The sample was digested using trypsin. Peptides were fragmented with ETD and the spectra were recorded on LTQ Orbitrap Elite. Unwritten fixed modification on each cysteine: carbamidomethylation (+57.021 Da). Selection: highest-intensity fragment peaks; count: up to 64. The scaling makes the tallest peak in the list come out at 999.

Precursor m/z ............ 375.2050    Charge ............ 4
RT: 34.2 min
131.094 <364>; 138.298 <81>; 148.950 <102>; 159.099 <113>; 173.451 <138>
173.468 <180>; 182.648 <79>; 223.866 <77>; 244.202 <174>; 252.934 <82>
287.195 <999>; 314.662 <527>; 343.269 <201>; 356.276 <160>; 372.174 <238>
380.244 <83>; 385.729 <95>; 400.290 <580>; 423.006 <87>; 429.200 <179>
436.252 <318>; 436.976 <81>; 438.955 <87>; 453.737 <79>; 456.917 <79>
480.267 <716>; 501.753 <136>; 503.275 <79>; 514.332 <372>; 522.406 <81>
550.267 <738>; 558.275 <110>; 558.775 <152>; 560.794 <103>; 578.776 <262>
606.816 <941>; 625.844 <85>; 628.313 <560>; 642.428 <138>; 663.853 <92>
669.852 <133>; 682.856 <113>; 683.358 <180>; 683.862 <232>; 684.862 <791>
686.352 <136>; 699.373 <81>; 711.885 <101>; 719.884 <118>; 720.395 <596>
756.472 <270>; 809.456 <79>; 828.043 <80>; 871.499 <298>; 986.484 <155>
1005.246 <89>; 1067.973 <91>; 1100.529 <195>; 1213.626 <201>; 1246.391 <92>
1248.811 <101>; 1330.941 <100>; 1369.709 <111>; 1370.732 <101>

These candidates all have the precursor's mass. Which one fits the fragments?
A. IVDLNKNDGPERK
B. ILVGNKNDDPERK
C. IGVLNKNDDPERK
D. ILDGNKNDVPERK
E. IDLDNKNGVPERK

B = ILVGNKNDDPERK.

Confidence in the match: near certain
Fragment ions:
131.094,z1
244.202,c2
287.195,z2
314.662,z5^2
343.269,c3
372.174,z6^2
400.290,c4
429.200,z7^2
436.252,c8^2
456.917,c12^3
514.332,c5
550.267,z9^2
578.776,z10^2
606.816,c11^2
628.313,z5
642.428,c6
684.862,c12^2
756.472,c7
871.499,c8
986.484,z8+1
1100.529,z9+1
1369.709,z12+1